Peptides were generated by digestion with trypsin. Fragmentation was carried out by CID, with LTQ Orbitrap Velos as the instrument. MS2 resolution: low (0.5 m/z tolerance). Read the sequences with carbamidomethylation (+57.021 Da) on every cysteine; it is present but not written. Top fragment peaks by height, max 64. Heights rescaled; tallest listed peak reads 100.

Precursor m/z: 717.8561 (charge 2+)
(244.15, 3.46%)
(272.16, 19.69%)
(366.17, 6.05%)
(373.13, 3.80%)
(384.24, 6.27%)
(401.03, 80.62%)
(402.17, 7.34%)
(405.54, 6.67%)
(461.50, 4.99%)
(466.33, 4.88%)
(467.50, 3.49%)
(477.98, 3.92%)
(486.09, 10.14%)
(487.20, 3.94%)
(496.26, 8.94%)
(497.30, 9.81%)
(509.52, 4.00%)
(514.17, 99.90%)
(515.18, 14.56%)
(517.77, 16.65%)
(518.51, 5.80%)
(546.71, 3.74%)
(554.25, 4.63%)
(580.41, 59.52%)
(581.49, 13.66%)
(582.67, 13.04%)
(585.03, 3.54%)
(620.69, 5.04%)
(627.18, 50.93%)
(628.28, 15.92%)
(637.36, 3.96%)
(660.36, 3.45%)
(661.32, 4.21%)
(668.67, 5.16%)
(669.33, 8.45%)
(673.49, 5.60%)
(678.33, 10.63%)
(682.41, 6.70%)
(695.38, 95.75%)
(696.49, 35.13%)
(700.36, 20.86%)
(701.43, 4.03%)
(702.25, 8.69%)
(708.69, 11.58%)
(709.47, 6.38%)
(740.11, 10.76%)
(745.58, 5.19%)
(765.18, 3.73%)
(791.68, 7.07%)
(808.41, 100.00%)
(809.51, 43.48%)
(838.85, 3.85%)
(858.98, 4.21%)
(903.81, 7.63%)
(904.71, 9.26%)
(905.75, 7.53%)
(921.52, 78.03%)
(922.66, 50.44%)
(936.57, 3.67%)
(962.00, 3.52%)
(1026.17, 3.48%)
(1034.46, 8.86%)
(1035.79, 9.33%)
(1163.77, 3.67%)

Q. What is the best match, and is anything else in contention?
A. {"CQ(-nh3)EILIDNYKR": 0.90}

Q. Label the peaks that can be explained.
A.
ion	m/z
a2	244.15
b2	272.16
a3	373.13
b3-NH3	384.24
b3	401.03
b3 isotope	402.17
y3	466.33
a4	486.09
b4-H2O	496.26
b4-NH3	497.30
b4	514.17
b4 isotope	515.18
y8 2+	517.77
y4	580.41
y4 isotope	581.49
b5	627.18
b5 isotope	628.28
y5-NH3	678.33
y5	695.38
y5 isotope	696.49
prec-H2O 2+	708.69
b6	740.11
y6	808.41
y6 isotope	809.51
y7	921.52
y7 isotope	922.66
y8	1034.46
y9	1163.77

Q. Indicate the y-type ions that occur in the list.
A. y3, y4, y5, y6, y7, y8 and y9.

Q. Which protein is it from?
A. Uncharacterized protein (HYQ45_014569, A0A8I2ZA74), residues 594 to 604; number of other genes with the same peptide: 5.

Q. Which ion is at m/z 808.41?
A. Ion: y6. m/z: 808.41. Corresponds to the last 6 residues (IDNYKR), charge 1+.

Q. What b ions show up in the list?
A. b2, b3, b4, b5 and b6.